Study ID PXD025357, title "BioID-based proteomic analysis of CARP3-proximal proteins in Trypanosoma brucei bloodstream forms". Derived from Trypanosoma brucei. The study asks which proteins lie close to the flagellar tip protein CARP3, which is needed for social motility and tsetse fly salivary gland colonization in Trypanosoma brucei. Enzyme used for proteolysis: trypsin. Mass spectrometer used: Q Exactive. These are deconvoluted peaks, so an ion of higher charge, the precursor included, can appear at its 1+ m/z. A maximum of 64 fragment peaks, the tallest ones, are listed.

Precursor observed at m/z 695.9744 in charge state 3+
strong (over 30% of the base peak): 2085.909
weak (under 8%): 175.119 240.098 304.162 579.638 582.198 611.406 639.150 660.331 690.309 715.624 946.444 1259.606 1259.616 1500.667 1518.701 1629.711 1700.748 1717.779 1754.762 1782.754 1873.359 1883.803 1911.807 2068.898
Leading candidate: (pyro)-QQEAEEERRQQEEEER
Estimated confidence: 0.90
Molecular formula: C81H128N28O37
Mass error: +0.9 ppm
Share of listed intensity explained: 89%
Backbone bonds with an ion: 5 of 15
Observed mass: 2084.901 Da
Residues whose order the peaks leave open: Q1-Q2, A4-E7, R8-E14
Annotation:
175.12: y1
304.16: y2
1259.61: y9
1717.78: y13
240.10: b2
1782.75: b14
1911.81: b15
1500.67: y11-NH3
1629.71: y12-NH3
1700.75: y13-NH3
1754.76: a14
1883.80: a15
2085.91: precursor